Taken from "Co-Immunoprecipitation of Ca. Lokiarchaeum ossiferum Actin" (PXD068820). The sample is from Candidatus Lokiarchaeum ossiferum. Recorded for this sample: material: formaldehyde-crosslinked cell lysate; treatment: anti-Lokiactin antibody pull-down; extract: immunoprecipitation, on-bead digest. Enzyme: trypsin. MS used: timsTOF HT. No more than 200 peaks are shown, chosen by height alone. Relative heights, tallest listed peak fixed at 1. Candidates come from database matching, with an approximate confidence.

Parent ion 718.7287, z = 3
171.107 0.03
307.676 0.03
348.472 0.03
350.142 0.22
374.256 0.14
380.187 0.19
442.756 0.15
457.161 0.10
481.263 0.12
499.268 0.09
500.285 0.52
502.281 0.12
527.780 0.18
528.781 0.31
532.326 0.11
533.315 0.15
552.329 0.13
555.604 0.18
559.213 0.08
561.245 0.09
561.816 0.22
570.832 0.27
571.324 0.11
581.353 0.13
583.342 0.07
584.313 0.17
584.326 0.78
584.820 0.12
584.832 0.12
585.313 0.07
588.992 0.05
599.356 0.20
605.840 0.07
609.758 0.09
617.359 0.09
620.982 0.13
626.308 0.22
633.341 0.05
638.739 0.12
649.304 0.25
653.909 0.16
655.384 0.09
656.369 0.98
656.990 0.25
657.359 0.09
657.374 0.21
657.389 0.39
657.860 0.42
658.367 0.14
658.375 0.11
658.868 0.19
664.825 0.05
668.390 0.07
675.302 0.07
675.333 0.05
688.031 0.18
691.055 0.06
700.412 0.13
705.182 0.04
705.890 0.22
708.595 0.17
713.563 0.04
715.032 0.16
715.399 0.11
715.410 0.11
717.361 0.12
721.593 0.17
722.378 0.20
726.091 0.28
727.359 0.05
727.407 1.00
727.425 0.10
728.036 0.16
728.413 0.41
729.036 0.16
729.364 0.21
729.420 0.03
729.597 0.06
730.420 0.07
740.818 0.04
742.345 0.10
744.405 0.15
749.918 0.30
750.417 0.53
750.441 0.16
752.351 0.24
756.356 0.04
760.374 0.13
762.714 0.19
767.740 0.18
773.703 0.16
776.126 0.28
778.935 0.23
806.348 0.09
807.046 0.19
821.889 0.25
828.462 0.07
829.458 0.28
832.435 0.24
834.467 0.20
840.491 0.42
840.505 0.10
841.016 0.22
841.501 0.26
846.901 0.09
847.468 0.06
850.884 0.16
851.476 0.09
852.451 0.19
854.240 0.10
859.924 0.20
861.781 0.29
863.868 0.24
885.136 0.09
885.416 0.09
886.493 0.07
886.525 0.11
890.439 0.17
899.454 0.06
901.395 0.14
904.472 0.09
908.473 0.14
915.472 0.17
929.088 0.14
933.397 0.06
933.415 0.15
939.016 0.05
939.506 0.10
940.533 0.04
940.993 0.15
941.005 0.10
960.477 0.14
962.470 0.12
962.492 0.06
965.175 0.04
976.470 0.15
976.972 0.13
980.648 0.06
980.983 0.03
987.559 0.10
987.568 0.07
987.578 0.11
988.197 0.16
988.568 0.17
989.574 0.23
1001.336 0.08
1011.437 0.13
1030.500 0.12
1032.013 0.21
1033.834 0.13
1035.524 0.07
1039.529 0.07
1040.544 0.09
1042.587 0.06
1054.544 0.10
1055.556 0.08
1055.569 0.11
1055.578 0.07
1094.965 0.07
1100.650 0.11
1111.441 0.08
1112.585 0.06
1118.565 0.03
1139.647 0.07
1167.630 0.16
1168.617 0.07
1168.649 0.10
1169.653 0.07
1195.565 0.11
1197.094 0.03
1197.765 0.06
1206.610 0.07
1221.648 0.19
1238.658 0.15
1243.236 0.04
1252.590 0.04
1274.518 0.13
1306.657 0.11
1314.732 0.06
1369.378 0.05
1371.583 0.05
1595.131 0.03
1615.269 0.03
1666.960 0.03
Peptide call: LRPVDSLTDGIFIAGVAQGPK - 90%
Calculated monoisotopic mass: 2153.1845 Da | Precursor mass error: -9.4 ppm | Intensity explained: 30% | Protein's organism: Candidatus Lokiarchaeum | Observed mass: 2153.164 Da | Stretches of unproven order: L1-D9, A17-K21
Labelled peaks:
499.268 → b9++
500.285 → y5
527.780 → b10++
570.832 → y12-NH3++
584.326 → b11++
584.832 → b11++ 13C
599.356 → y6
656.369 → y7
657.374 → y7 13C
657.860 → b12++
658.367 → b12++ 13C
658.868 → b12++ 13C2
705.890 → b13-NH3++
727.407 → y8
728.413 → y8 13C
729.420 → y8 13C2
749.918 → b14++
750.417 → b14++ 13C
778.935 → y16-NH3++
840.491 → y9
841.501 → y9 13C
987.559 → y10
1054.544 → b10
1055.556 → b10 13C
1100.650 → y11
1139.647 → a11
1167.630 → b11